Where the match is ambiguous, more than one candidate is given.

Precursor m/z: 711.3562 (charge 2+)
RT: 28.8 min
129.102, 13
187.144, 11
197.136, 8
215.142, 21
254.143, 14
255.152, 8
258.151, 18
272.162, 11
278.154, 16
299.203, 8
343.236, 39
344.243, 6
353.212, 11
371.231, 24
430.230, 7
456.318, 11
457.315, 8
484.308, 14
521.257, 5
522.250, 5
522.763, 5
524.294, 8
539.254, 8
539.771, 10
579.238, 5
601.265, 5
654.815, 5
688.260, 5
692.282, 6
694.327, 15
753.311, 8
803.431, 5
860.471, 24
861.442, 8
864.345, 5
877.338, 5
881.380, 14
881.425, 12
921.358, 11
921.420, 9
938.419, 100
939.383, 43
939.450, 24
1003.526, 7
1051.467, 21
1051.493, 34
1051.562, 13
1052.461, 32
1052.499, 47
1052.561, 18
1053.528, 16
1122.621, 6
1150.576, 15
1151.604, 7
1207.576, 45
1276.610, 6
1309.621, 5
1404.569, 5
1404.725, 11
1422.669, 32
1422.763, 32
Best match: ITGVIGQMTNEMK, probability 99%
Modifications: none
Theoretical neutral mass: 1420.7054 Da
Intensity explained: 41%
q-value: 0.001
From protein: non-specific serine/threonine protein kinase (T265_12534, A0A075A614)
Protein positions: 128-140
Taxon: Opisthorchis viverrini
Observed mass: 1420.698 Da
Annotation:
129.102, 13 (y(1)-18)
187.144, 11 (a(2))
197.136, 8 (none)
215.142, 21 (b(2))
254.143, 14 (none)
255.152, 8 (none)
258.151, 18 (none)
272.162, 11 (b(3))
278.154, 16 (y(2))
299.203, 8 (none)
343.236, 39 (a(4))
344.243, 6 (none)
353.212, 11 (b(4)-18)
371.231, 24 (b(4))
430.230, 7 (none)
456.318, 11 (a(5))
457.315, 8 (none)
484.308, 14 (b(5))
521.257, 5 (none)
522.250, 5 (none)
522.763, 5 (none)
524.294, 8 (none)
539.254, 8 (none)
539.771, 10 (none)
579.238, 5 (none)
601.265, 5 (none)
654.815, 5 (y(12)^2+)
688.260, 5 (none)
692.282, 6 (none)
694.327, 15 (none)
753.311, 8 (none)
803.431, 5 (none)
860.471, 24 (none)
861.442, 8 (none)
864.345, 5 (y(7)-17)
877.338, 5 (none)
881.380, 14 (y(7))
881.425, 12 (none)
921.358, 11 (none)
921.420, 9 (none)
938.419, 100 (y(8))
939.383, 43 (none)
939.450, 24 (none)
1003.526, 7 (none)
1051.467, 21 (none)
1051.493, 34 (y(9))
1051.562, 13 (none)
1052.461, 32 (none)
1052.499, 47 (none)
1052.561, 18 (none)
1053.528, 16 (none)
1122.621, 6 (none)
1150.576, 15 (y(10))
1151.604, 7 (none)
1207.576, 45 (y(11))
1276.610, 6 (none)
1309.621, 5 (none)
1404.569, 5 (none)
1404.725, 11 (none)
1422.669, 32 (none)
1422.763, 32 (none)

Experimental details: The sample was sourced from Opisthorchis viverrini. The sample: material: 120k extracellular vesicles from adult worm excretory/secretory products; medium: RPMI 1640 with 1% glucose; extract: surface peptides (trypsin shaving). The protease used was trypsin. Instrument of acquisition: TripleTOF 6600.